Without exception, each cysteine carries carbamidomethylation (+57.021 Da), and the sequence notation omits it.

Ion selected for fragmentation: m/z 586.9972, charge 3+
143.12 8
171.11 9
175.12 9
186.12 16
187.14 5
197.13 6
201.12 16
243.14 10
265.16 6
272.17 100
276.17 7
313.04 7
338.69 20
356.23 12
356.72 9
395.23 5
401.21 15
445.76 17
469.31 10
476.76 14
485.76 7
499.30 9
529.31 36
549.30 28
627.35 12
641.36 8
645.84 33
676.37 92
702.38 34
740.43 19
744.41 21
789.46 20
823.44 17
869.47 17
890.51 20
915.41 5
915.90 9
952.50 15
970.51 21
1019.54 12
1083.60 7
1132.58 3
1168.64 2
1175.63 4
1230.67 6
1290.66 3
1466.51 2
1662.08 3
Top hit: LGGKIDGVETIFKEPR
Estimated probability: 0.99
Other possibilities: none
Mods: none | Elemental formula: C79H131N21O24 | Calculated mass: 1757.9676 Da | Share of listed intensity explained: 89% | Cleavages seen: 14 of 15 | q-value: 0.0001 | Observed mass: 1757.970 Da
Identified fragments: 175.12 y1, 272.17 y2, 401.21 y3, 529.31 y4, 265.16 y4²⁺, 676.37 y5, 338.69 y5²⁺, 789.46 y6, 395.23 y6²⁺, 890.51 y7, 445.76 y7²⁺, 1019.54 y8, 1175.63 y10, 1290.66 y11, 645.84 y11²⁺, 702.38 y12²⁺, 823.44 y15²⁺, 549.30 y15³⁺, 171.11 b2, 356.23 b4, 469.31 b5, 641.36 b7, 740.43 b8, 869.47 b9, 970.51 b10, 485.76 b10²⁺, 1083.60 b11, 1230.67 b12, 744.41 b14²⁺, 952.50 b10-H2O, 476.76 b10-H2O²⁺, 143.12 a2, 186.12 int GK, 243.14 int GGK, 276.17 int FK

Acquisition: This one is from Mycolicibacterium smegmatis. The sample: material: cells; genotype: ApeB-FLAG; treatment: anhydrotetracycline induction; dose: 10 ng/mL anhydrotetracycline; time: stationary phase (24 h); medium: Middlebrook 7H9 with 0.2% glycerol and 0.05% Tween 80; extract: anti-FLAG immunoprecipitation eluate. enzyme=trypsin. Acquisition: HCD on Orbitrap Fusion Lumos.